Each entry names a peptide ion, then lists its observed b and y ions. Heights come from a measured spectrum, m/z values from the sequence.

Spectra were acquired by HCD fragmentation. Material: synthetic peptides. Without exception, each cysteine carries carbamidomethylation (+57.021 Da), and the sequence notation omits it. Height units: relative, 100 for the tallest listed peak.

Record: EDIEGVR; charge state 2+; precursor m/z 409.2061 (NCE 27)
175.1190 18 y1
245.0768 17 b2
274.1874 5 y2
287.1714 9 y5^2
331.2088 96 y3
358.1609 2 b3
460.2514 100 y4
573.3355 30 y5
688.3624 10 y6

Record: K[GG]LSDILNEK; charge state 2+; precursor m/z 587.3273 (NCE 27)
147.1128 6 y1
276.1554 6 y2
356.2292 26 b2
390.1983 15 y3
443.2613 7 b3
503.2824 13 y4
558.2882 6 b4
616.3665 13 y5
671.3723 8 b5
731.3934 13 y6
784.4564 10 b6
818.4254 100 y7
898.4993 4 b7
931.5095 20 y8
1027.5419 5 b8

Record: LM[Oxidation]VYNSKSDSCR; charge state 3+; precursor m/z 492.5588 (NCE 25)
261.1267 15 b2
360.1952 4 b3
420.1874 2 y7^2
422.1816 4 y3
477.2089 9 y8^2
537.2086 3 y4
558.7405 27 y9^2
608.2748 100 y10^2
624.2406 15 y5
681.7925 41 y11^2
752.3356 2 y6
839.3676 2 y7
953.4105 2 y8

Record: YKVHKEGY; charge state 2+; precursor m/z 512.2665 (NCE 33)
182.0812 22 y1
239.1026 16 y2
292.1656 53 b2
317.1532 6 y5^2
366.6874 8 y6^2
391.2340 28 b3
393.2189 13 b6^2
421.7296 10 b7^2
430.7349 67 y7^2
496.2402 73 y4
528.2929 9 b4
633.2991 100 y5
732.3675 99 y6
860.4625 27 y7

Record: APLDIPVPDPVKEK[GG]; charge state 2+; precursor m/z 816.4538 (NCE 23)
169.0972 3 b2
261.1557 8 y1
282.1812 3 b3
390.1983 6 y2
397.2082 30 b4
463.7507 1 y7^2
510.2922 69 b5
518.2933 8 y3
561.8113 3 y9^2
607.3450 3 b6
618.3533 2 y10^2
706.4134 18 b7
714.4145 25 y5
732.4089 2 y12^2
780.9352 8 y13^2
918.4931 12 b9
926.4942 39 y7
1025.5626 3 y8
1114.6143 3 b11
1122.6154 100 y9
1235.6995 7 y10
1242.7092 4 b12
1350.7263 4 y11

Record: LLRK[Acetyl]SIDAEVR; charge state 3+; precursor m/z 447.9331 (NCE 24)
175.1190 3 y1
227.1754 4 b2
237.6372 2 y4^2
274.1874 18 y2
277.1947 2 b4^2
295.1506 3 y5^2
320.7107 14 b5^2
351.6927 2 y6^2
377.2527 5 b6^2
383.2765 2 b3
403.2299 14 y3
434.7662 18 b7^2
470.2847 1 b8^2
474.2671 34 y4
553.3820 5 b4
558.3120 27 y9^2
589.2940 100 y5
614.8541 32 y10^2
640.4141 31 b5
702.3781 9 y6
753.4981 7 b6
789.4101 2 y7
868.5251 3 b7

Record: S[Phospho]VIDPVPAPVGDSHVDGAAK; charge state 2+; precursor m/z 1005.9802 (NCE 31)
267.0740 8 b2
346.2085 6 y4
380.1581 6 b3
461.2354 5 y5
495.1851 9 b4
576.7858 36 y12^2
592.2378 3 b5
612.3044 4 y13^2
660.8307 52 y14^2
691.3062 3 b6
697.3628 4 y7
710.3650 3 y15^2
758.8914 9 y16^2
784.3948 12 y8
816.4048 8 y17^2
899.4218 3 y9
956.4489 17 b9
1152.5643 39 y12
1223.6014 7 y13
1320.6543 100 y14
1516.7754 6 y16

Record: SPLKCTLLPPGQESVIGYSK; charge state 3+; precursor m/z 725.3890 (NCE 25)
234.1448 1 y2
400.7204 2 b7^2
454.2296 2 y4
457.2624 3 b8^2
505.7888 3 b9^2
567.3137 1 y5
582.7984 2 y11^2
631.3248 100 y12^2
687.8668 2 y13^2
753.4141 1 y7
800.4335 7 b7
882.4567 2 y8
913.5176 34 b8
1067.5367 2 y10
1164.5895 10 y11
1261.6423 8 y12

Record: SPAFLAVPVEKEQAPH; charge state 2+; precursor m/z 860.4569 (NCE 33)
156.0768 21 y1
185.0921 16 b2
253.1295 42 y2
256.1292 53 b3
324.1666 6 y3
403.1976 40 b4
452.2252 8 y4
516.2817 29 b5
517.7669 11 y9^2
567.3011 3 y10^2
570.3266 7 b11^2
581.2678 9 y5
587.3188 55 b6
686.3872 16 b7
709.3628 10 y6
732.8959 1 y13^2
838.4053 7 y7
937.4738 4 y8
1034.5265 100 y9
1133.5950 16 y10
1204.6321 21 y11
1317.7162 8 y12
1396.7471 1 b13
1464.7845 2 y13
1467.7842 4 b14
1535.8217 1 y14

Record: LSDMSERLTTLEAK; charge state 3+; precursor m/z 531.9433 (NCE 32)
147.1128 16 y1
201.1234 15 b2
218.1499 30 y2
316.1503 5 b3
347.1925 5 y3
460.2766 3 y4
466.2822 1 y8^2
530.8035 1 y9^2
561.3243 4 y5
574.3195 11 y10^2
639.8397 26 y11^2
662.3719 2 y6
688.8400 2 b12^2
697.3532 53 y12^2
740.8692 100 y13^2
775.4560 1 y7
1134.5459 4 b10

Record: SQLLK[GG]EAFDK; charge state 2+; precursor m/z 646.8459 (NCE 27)
147.1128 12 y1
216.0979 94 b2
262.1397 9 y2
329.1819 48 b3
409.2082 17 y3
426.2165 3 y6^2
442.2660 8 b4
480.2453 19 y4
482.7585 8 y7^2
539.3006 45 y8^2
603.3299 4 y9^2
609.2878 29 y5
684.4039 10 b5
813.4465 6 b6
851.4258 62 y6
884.4836 7 b7
964.5098 75 y7
1031.5520 7 b8
1077.5939 100 y8
1146.5790 5 b9